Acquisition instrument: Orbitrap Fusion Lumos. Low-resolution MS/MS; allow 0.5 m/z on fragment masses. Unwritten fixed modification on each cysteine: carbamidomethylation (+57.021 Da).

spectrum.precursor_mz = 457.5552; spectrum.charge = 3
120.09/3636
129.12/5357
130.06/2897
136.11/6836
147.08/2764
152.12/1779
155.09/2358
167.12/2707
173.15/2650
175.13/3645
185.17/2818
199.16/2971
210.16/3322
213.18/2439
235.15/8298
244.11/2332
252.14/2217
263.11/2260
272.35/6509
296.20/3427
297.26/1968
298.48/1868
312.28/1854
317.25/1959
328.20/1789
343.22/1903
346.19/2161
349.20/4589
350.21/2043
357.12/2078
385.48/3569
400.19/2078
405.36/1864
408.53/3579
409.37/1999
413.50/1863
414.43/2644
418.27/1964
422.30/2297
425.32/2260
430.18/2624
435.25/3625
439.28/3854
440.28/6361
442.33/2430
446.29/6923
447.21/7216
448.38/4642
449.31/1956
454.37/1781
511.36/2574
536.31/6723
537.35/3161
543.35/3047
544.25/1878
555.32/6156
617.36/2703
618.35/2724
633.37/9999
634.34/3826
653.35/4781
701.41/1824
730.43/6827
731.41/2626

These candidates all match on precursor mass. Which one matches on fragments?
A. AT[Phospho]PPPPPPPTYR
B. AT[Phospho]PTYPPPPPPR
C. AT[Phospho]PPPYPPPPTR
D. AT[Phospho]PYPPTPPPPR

AT[Phospho]PPPPPPPTYR, choice A. How many b and y ions does each candidate match? 11 for A, 6 for B, 7 for C and 7 for D.

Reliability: 99%
Ions assigned:
175.13  y1
439.28  y3
536.31  y4
633.37  y5
317.25  y5^2
730.43  y6
414.43  y7^2
511.36  y9^2
447.21  b4
155.09  b2-H3PO4
252.14  b3-H3PO4
349.20  b4-H3PO4
446.29  b5-H3PO4
543.35  b6-H3PO4
272.35  b6-H3PO4^2
312.28  b6-H2O^2
425.32  p-H3PO4^3
136.11  imm Y
537.35  y4 13C
634.34  y5 13C
731.41  y6 13C